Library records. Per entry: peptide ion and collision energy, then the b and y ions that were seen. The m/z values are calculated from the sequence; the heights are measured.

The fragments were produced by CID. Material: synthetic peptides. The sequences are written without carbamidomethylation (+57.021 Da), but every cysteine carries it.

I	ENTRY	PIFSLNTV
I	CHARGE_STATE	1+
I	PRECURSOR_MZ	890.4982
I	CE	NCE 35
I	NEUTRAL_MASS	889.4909
773.419 / 100 b(7)
672.372 / 62 b(6)
558.329 / 34 b(5)
680.361 / 34 y(6)
445.245 / 25 b(4)
358.213 / 12 b(3)
533.293 / 12 y(5)
333.177 / 2 y(3)
446.261 / 2 y(4)

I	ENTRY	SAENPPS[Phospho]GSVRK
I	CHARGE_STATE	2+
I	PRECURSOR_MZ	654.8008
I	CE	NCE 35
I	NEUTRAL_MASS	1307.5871
907.440 / 100 y(8)
511.245 / 52 y(9)++
454.223 / 51 y(8)++
402.162 / 43 b(4)
810.387 / 40 y(7)
546.336 / 36 y(5)
405.697 / 31 y(7)++
575.766 / 28 y(10)++
713.334 / 14 y(6)
1021.483 / 11 y(9)
288.119 / 10 b(3)
611.285 / 10 y(11)++
357.171 / 9 y(6)++
499.215 / 9 b(5)
489.314 / 8 y(4)
763.266 / 7 b(7)
1162.489 / 7 b(11)
303.214 / 6 y(2)
820.287 / 1 b(8)
1150.525 / 1 y(10)

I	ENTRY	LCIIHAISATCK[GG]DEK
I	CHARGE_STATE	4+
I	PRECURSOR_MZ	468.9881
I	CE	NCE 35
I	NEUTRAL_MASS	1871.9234
533.943 / 100 y(13)+++
587.287 / 89 y(14)+++
454.755 / 62 b(8)++
533.266 / 31 b(13)+++
276.155 / 27 y(2)
496.249 / 18 y(12)+++
397.179 / 17 y(5)++
274.122 / 15 b(2)
633.320 / 14 y(4)
354.697 / 13 b(6)++
411.239 / 12 b(7)++
391.182 / 11 y(3)
618.798 / 11 y(10)++
447.703 / 10 y(6)++
743.870 / 9 y(12)++
687.328 / 8 y(11)++
319.178 / 7 b(5)++
490.273 / 7 b(9)++
526.737 / 7 y(8)++
583.280 / 7 y(9)++
387.206 / 6 b(3)
458.554 / 6 y(11)+++
540.797 / 6 b(10)++
576.280 / 6 b(14)+++
793.351 / 6 y(5)
389.189 / 5 y(9)+++
708.386 / 5 b(6)
412.868 / 4 y(10)+++
500.290 / 4 b(4)
637.349 / 4 b(5)
317.164 / 3 y(4)++
494.923 / 3 b(12)+++
620.812 / 3 b(11)++
147.113 / 2 y(1)
322.483 / 2 y(7)+++
483.221 / 2 y(7)++
821.470 / 2 b(7)
894.399 / 2 y(6)
298.804 / 1 y(6)+++
351.494 / 1 y(8)+++

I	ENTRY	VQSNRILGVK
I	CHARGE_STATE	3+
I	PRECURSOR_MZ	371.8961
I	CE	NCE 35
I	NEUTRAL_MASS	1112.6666
443.777 / 100 y(8)++
507.806 / 30 y(9)++
228.134 / 9 b(2)
303.203 / 2 y(3)
400.261 / 2 y(7)++
434.754 / 2 b(8)++
416.287 / 1 y(4)

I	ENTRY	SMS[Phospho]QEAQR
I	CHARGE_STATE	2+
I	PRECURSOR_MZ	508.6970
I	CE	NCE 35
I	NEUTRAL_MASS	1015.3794
798.314 / 100 y(6)
374.215 / 49 y(3)
219.080 / 38 b(2)
303.178 / 31 y(2)
631.316 / 26 y(5)
503.257 / 24 y(4)
175.119 / 18 y(1)
643.179 / 16 b(5)
465.181 / 15 y(7)++
386.078 / 11 b(3)
842.275 / 8 b(7)
399.661 / 7 y(6)++
714.216 / 5 b(6)
316.162 / 2 y(5)++

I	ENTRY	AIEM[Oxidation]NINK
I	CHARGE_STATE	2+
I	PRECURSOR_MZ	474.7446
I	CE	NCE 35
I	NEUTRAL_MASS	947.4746
764.361 / 100 y(6)
382.684 / 25 y(6)++
185.128 / 19 b(2)
635.318 / 15 y(5)
261.156 / 13 y(2)
688.333 / 12 b(6)
802.376 / 10 b(7)
439.226 / 9 y(7)++
314.171 / 8 b(3)
488.283 / 6 y(4)
374.240 / 4 y(3)
461.206 / 4 b(4)
575.249 / 3 b(5)
147.113 / 2 y(1)

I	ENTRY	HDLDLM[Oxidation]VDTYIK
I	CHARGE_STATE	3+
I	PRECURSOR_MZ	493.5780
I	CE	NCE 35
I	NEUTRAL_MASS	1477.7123
371.165 / 100 b(6)++
738.403 / 62 y(6)
639.335 / 41 y(5)
594.288 / 35 b(5)
443.223 / 30 y(7)++
481.204 / 24 b(4)
741.324 / 20 b(6)
420.700 / 19 b(7)++
369.705 / 17 y(6)++
666.811 / 15 b(11)++
478.213 / 12 b(8)++
524.308 / 7 y(4)
423.260 / 6 y(3)
610.269 / 5 b(10)++
260.197 / 4 y(2)
147.113 / 3 y(1)
262.658 / 3 y(4)++
885.439 / 3 y(7)
183.592 / 2 b(3)++
297.648 / 2 b(5)++
528.737 / 2 b(9)++
840.392 / 2 b(7)
1219.530 / 2 b(10)